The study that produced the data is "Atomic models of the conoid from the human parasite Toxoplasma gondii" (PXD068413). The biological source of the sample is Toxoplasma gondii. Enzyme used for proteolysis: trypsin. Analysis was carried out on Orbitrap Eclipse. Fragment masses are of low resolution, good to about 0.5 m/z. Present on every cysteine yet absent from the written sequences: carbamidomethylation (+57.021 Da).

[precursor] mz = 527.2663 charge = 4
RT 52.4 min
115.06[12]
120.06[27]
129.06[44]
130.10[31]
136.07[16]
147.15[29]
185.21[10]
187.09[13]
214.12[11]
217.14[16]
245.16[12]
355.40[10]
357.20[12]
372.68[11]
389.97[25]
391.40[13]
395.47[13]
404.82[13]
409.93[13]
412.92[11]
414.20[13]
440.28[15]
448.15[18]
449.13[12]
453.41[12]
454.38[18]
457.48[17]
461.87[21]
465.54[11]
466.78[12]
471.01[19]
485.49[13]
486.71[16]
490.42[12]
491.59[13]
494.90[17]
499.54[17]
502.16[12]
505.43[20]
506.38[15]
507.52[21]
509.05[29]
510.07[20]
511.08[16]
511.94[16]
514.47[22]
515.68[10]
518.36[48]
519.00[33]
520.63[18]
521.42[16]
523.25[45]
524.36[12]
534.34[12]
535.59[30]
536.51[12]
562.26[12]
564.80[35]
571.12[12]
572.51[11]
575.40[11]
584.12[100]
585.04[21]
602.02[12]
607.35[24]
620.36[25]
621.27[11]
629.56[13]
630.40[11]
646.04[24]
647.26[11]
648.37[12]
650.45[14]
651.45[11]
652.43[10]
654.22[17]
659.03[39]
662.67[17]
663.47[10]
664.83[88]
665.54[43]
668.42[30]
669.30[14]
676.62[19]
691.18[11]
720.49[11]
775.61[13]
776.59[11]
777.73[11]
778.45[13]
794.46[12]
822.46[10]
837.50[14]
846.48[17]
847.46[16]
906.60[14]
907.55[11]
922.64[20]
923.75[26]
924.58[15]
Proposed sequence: NGDKHDDGTPFFVRPYIK
ID confidence: 99%
Modifications: none
Intensity explained: 23%
Bond coverage: 7 of 17
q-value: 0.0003
Measured neutral mass: 2105.036 Da
Residues the ladder does not order: G2-K4, H5-D6, D7-T9, P10-F11, V13-I17
Peak annotations: 120.06 (imm. F) | 129.06 (y1-H2O+) | 136.07 (imm. Y) | 147.15 (y1+) | 519.00 (y13+++ or b10++) | 564.80 (y14+++) | 584.12 (y9++) | 664.83 (y17+++) | 720.49 (y12++) | 775.61 (y6+) | 846.48 (y14++) | 922.64 (y7+)